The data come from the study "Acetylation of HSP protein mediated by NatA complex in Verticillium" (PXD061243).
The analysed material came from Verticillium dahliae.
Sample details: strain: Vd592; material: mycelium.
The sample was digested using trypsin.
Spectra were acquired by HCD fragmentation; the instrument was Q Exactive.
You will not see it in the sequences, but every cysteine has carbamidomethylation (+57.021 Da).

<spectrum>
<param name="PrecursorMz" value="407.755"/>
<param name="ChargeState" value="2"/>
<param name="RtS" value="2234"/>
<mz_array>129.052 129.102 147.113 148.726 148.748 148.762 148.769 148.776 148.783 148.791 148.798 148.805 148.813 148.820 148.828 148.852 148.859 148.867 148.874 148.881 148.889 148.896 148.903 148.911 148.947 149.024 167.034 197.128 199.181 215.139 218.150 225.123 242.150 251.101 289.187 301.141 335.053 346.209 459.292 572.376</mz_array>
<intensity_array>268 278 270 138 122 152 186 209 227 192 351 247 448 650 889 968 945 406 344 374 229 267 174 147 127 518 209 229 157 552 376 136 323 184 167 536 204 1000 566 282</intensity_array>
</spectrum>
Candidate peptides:
#1 ELLLGAAK, probability 99%
Modified residues: none
Share of listed intensity explained: 28%
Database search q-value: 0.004
Peak identities:
ion	m/z
y1	147.11
y2	218.15
y3	289.19
y4	346.21
y5	459.29
y6	572.38
y1-H2O	129.10
b2-H2O	225.12
a2	215.14
LGA internal	242.15